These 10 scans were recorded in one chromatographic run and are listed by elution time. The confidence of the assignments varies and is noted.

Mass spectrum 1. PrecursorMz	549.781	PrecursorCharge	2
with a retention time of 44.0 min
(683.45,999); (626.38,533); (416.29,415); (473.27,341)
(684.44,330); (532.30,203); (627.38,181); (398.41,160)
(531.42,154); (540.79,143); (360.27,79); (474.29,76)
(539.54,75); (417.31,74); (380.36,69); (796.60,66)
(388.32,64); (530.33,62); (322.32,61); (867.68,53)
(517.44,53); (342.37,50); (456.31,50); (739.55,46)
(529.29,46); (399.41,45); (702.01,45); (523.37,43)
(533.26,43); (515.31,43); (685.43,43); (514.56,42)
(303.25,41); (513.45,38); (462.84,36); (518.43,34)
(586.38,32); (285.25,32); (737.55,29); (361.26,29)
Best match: SSGALPGPAE(cam)R, favoured
Assignments:
y4+: 529.29
y5+: 586.38
y6+: 683.45
y7+: 796.60
y8+: 867.68
b4+: 303.25
b5+: 416.29
b6+: 513.45
b4-H2O+: 285.25
b5-H2O+: 398.41
a5+: 388.32
p-H2O++: 540.79
b5-H2O+ 13C: 399.41
b5+ 13C: 417.31
y6+ 13C: 684.44

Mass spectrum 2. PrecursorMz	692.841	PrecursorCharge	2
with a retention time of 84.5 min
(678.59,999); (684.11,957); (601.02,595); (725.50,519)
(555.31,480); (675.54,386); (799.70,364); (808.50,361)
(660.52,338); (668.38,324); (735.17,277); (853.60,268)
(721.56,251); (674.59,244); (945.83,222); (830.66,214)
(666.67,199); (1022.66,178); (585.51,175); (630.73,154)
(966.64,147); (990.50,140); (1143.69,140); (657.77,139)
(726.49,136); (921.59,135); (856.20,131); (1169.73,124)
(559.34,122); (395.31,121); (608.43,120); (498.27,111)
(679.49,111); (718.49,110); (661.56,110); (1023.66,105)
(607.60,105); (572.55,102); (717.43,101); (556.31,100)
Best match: no confident match

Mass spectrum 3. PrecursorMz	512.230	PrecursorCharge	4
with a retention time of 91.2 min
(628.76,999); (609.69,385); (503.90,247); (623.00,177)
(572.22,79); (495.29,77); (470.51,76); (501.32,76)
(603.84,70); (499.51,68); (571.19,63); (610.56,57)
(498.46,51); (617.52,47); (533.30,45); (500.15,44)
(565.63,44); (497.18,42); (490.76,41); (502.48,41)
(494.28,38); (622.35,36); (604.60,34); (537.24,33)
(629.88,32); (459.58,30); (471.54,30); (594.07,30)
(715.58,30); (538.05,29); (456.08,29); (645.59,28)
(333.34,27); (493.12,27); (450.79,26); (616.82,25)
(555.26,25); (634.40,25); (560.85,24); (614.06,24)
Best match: YGDNNH(cam)SQGVNWFHWK, outside chance / YGD(cam)NNHSQGVNWFHWK, outside chance / (cam)-YGDNNHSQGVNWFHWK, outside chance / YGDNNHSQGVNWFH(cam)WK, outside chance
Assignments, assuming the first:
y2+: 333.34
y14+++: 609.69
y15+++: 628.76

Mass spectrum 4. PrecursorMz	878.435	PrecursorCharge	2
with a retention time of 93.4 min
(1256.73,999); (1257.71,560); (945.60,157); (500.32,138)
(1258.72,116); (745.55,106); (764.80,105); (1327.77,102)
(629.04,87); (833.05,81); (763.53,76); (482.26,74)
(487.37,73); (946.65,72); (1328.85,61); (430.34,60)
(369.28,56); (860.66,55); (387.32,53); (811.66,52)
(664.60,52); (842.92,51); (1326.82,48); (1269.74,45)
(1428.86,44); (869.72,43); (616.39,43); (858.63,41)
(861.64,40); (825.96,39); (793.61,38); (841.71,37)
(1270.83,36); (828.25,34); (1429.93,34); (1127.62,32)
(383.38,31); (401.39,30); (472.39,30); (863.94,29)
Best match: IDVTAPDVSIEEPE(cam)GK, outside chance / IDVTAPDVSIEE(cam)PEGK, outside chance
Assignments, assuming the first:
y4+: 487.37
y5+: 616.39
y6+: 745.55
y7+: 858.63
y8+: 945.60
y11+: 1256.73
y11++: 629.04
y12+: 1327.77
y12++: 664.60
y13+: 1428.86
y14++: 764.80
b5+: 500.32
b8+: 811.66
b12+: 1269.74
b5-H2O+: 482.26
b8-H2O+: 793.61
a4+: 401.39
a5+: 472.39
p-H2O++: 869.72
y8+ 13C: 946.65
y11+ 13C: 1257.71
b12+ 13C: 1270.83
y12+ 13C: 1328.85
y13+ 13C: 1429.93

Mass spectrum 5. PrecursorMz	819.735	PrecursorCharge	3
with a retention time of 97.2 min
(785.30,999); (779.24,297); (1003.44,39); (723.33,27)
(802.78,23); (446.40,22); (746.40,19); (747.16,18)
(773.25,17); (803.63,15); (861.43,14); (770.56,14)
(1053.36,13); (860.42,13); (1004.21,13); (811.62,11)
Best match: M(ox)TVSTLVLGEGATEAEISM(cam)TSTR, outside chance / M(ox)TVSTLVLGEGATEAE(cam)ISMTSTR, outside chance / M(ox)TVSTLVLGE(cam)GATEAEISMTSTR, outside chance / M(ox)TVSTLVLGEGATE(cam)AEISMTSTR, outside chance
Assignments, assuming the first:
y4-H2O+: 446.40

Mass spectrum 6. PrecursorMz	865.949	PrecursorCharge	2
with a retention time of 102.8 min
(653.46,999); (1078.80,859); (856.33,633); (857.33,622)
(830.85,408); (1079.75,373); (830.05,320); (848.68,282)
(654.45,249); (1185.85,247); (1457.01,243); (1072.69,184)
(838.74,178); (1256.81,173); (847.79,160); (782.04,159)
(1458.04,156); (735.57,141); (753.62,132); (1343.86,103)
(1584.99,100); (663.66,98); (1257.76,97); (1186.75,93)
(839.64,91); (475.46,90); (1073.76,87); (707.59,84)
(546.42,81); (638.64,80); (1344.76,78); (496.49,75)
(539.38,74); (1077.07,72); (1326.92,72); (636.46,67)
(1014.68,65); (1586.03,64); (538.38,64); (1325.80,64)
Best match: RAYFN(deam)GQSFIASIQK, probable
Mods: deamidation on N5
Monoisotopic mass: 1729.8788 Da
Cleavages seen: 8 of 14
Protein: Laminin subunit alpha-4 (LAMA4, Q16363)
Protein positions: 1236-1250
Assignments:
y4+: 475.46
y5+: 546.42
y10+: 1078.80
b4+: 538.38
b5+: 653.46
b9+: 1072.69
b10+: 1185.85
b11+: 1256.81
b12+: 1343.86
b13+: 1457.01
b14+: 1584.99
b5-NH3+: 636.46
b12-H2O+: 1325.80
b12-NH3+: 1326.92
b5+ 13C: 654.45
b9+ 13C: 1073.76
y10+ 13C: 1079.75
b10+ 13C: 1186.75
b11+ 13C: 1257.76
b12+ 13C: 1344.76
b13+ 13C: 1458.04
b14+ 13C: 1586.03

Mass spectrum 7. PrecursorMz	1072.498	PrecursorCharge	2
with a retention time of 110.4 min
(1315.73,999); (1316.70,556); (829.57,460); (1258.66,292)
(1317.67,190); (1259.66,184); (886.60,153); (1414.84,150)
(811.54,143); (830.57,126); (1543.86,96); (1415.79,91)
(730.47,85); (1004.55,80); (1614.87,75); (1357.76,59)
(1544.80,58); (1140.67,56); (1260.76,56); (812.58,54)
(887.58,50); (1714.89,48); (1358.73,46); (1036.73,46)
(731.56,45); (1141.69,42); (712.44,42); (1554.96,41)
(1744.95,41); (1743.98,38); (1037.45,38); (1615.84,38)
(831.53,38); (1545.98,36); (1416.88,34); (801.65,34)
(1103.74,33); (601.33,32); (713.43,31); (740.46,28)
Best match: GPFVEAEVPDVDLE(cam)C(cam)PDAK, uncertain / GPFVEAEVPDVD(cam)LEC(cam)PDAK, outside chance
Assignments, assuming the first:
y8+: 1004.55
y9+: 1103.74
y11+: 1315.73
y12+: 1414.84
y13+: 1543.86
y14+: 1614.87
y15+: 1743.98
b6+: 601.33
b7+: 730.47
b8+: 829.57
b11+: 1140.67
b14+: 1554.96
b15+: 1714.89
b7-H2O+: 712.44
b8-H2O+: 811.54
a8+: 801.65
b7+ 13C: 731.56
b8-H2O+ 13C: 812.58
b8+ 13C: 830.57
b11+ 13C: 1141.69
y11+ 13C: 1316.70
y12+ 13C: 1415.79
y13+ 13C: 1544.80
y14+ 13C: 1615.84
y15+ 13C: 1744.95

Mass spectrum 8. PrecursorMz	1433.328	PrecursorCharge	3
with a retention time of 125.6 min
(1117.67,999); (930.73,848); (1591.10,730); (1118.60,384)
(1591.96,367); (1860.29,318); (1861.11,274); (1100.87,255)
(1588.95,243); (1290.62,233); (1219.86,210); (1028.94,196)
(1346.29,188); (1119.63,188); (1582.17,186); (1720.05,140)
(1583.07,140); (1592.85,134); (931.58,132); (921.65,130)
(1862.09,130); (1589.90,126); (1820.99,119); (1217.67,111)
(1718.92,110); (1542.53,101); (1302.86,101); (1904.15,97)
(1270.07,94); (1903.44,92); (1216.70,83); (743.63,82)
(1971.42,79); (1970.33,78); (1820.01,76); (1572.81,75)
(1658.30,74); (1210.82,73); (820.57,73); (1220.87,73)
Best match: VEYTPYEEGLHSVDVTYDGSPVPSSPFQ(deam)VPVTEGC(cam)DPSR, favoured / VEYTPYEEGLHSVDVTYDGSPVPSSPFQVPVTEGC(cam)DPSR at M+1, outside chance
Assignments, assuming the first:
y7+: 820.57
y8+: 921.65
y10+: 1117.67
y11+: 1216.70
y14+: 1589.90
y19++: 1028.94
y24++: 1290.62
y35++: 1903.44
b15+: 1718.92
b16+: 1820.01
b22++: 1219.86
b29++: 1591.10
b36++: 1970.33
y14-NH3+: 1572.81
b22-H2O++: 1210.82
b24-H2O++: 1302.86
b25-H2O++: 1346.29
y10+ 13C: 1118.60
b15+ 13C: 1720.05

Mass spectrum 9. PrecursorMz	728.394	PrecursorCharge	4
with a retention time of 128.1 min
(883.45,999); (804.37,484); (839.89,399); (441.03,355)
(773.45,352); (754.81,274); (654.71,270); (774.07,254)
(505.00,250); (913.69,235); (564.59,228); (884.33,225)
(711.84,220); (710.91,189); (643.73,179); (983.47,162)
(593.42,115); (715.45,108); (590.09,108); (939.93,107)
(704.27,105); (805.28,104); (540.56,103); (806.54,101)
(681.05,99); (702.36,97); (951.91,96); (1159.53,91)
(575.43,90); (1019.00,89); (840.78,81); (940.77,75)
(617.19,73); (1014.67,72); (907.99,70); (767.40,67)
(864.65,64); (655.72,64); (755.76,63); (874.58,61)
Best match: ATFSSVPLAASISAVSLEVAQPGPSN(deam)RPR, favoured / ATFSSVPLAASISAVSLEVAQ(deam)PGPSNRPR, outside chance
Protein: Basement membrane-specific heparan sulfate proteoglycan core protein (HSPG2, P98160)
Protein positions: 1495-1523
Assignments, assuming the first:
y14++: 754.81
y15++: 804.37
y16++: 839.89
y17++: 883.45
y18++: 939.93
y19++: 983.47
y20++: 1019.00
y23++: 1159.53
y23+++: 773.45
y24+++: 806.54
y27+++: 913.69
b6+: 593.42
b20++: 951.91
y7-NH3+: 767.40
b11-H2O+: 1014.67

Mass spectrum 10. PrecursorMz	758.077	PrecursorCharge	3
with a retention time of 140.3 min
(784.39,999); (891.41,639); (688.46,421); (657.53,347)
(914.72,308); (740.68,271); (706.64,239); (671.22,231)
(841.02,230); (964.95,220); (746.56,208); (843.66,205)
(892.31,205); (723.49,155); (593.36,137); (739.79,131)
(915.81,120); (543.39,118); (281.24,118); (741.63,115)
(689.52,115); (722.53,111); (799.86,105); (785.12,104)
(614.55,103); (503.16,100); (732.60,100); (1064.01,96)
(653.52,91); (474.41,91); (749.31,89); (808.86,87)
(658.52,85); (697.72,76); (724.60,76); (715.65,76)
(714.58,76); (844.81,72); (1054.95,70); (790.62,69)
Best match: (fo)-QSTFTLPLSNQLASVNPSLVK, uncertain
Assignments:
y5+: 543.39
y6+: 657.53
y8+: 843.66
y9+: 914.72
y15++: 784.39
y17++: 891.41
y18++: 964.95
b5+: 593.36
b13++: 715.65
b15++: 808.86
b20++: 1064.01
b4-H2O+: 474.41
b6-H2O+: 688.46
b11-H2O++: 614.55
b12-H2O++: 671.22
b20-H2O++: 1054.95
b13-H2O++ or b6+: 706.64
y6+ 13C: 658.52
b6-H2O+ 13C: 689.52
y8+ 13C: 844.81
y9+ 13C: 915.81

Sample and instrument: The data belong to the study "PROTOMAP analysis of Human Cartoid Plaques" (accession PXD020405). The sample was obtained from Homo sapiens. Sample details: material: carotid atherosclerotic plaque tissue; clinical group: carotid atherosclerosis; method: SDS-PAGE in-gel tryptic digest, label-free LC-MS/MS; fraction: gel band 1. Proteolytic enzyme: trypsin. Method used for fragmentation: CID. Fragments were measured at unit resolution, so match them within 0.5 m/z.